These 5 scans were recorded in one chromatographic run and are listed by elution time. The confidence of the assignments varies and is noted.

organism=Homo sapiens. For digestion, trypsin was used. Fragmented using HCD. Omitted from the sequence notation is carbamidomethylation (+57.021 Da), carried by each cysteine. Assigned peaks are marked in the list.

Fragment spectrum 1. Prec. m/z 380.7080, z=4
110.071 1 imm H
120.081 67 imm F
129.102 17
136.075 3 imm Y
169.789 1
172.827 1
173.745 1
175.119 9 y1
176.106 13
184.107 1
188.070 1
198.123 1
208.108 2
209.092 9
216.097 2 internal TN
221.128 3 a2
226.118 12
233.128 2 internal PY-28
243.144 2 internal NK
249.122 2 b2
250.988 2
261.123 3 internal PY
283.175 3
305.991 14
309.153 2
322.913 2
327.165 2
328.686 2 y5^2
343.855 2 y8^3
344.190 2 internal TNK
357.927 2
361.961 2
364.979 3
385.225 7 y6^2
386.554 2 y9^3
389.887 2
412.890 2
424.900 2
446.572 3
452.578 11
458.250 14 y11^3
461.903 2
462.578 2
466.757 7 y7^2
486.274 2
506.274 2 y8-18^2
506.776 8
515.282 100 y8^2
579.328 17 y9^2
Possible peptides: {"FTNKPYLTSHRR": 0.99}

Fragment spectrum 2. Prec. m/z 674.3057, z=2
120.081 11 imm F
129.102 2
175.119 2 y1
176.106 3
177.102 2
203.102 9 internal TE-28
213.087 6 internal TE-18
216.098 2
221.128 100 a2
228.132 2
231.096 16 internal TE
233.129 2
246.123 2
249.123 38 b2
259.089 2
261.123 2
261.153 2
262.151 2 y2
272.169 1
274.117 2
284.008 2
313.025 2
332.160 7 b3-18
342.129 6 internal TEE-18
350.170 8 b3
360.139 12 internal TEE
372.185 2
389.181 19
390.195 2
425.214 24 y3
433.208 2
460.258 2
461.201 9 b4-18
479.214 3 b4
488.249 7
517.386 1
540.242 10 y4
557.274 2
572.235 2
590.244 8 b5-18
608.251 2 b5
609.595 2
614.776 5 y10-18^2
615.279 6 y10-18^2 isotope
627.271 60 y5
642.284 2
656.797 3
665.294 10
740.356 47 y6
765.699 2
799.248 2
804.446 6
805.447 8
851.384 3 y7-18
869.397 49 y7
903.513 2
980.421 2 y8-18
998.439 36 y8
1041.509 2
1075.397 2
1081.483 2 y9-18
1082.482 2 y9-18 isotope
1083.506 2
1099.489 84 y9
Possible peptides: {"TFTEEISDYSR": 0.99}

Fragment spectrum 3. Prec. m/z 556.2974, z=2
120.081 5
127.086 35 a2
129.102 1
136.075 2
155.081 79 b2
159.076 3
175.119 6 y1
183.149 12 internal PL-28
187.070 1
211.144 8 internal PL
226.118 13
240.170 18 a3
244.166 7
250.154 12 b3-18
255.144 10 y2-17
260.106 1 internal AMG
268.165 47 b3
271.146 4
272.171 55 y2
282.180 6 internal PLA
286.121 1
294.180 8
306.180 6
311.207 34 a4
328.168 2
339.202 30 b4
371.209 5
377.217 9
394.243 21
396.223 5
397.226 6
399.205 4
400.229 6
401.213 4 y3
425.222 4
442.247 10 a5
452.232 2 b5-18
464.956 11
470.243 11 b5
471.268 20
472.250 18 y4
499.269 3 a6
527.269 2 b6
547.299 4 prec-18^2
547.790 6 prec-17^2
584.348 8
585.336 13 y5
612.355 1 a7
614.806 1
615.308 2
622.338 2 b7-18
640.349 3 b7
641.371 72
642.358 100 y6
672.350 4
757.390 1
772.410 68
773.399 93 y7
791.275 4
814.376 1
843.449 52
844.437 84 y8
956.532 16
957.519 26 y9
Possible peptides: {"GPLAMGLAQ[+0.9840]PR": 0.99}

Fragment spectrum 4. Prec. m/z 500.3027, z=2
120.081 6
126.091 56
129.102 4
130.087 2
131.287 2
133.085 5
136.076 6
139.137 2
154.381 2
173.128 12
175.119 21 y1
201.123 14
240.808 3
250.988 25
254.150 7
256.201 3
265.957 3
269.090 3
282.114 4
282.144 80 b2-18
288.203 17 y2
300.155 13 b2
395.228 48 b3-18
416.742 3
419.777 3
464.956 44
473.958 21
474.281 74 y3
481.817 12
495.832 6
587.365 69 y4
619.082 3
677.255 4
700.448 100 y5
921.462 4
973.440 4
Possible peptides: {"[+42.0106]-EKLIWLR": 0.98}

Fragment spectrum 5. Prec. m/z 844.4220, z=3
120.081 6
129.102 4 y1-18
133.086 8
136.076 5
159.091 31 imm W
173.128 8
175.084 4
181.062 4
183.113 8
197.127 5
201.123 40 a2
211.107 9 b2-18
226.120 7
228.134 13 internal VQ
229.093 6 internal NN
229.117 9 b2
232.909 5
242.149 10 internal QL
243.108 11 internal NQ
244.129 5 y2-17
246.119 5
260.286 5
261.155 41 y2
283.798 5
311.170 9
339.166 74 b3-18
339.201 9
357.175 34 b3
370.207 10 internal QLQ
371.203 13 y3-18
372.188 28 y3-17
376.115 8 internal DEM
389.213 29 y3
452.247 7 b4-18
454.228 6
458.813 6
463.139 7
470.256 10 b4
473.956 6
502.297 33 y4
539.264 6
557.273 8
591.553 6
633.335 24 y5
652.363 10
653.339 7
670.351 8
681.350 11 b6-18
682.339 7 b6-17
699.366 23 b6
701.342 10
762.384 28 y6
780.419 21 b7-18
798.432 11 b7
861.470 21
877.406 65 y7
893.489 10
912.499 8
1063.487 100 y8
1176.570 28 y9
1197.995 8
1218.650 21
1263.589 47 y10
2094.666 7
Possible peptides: {"EVQLQTVINNQSLWDEMLQNK via the M+1 peak": 0.70, "EVQLQTVIN[+0.9840]NQSLWDEMLQNK": 0.10, "EVQLQTVINN[+0.9840]QSLWDEMLQNK": 0.05}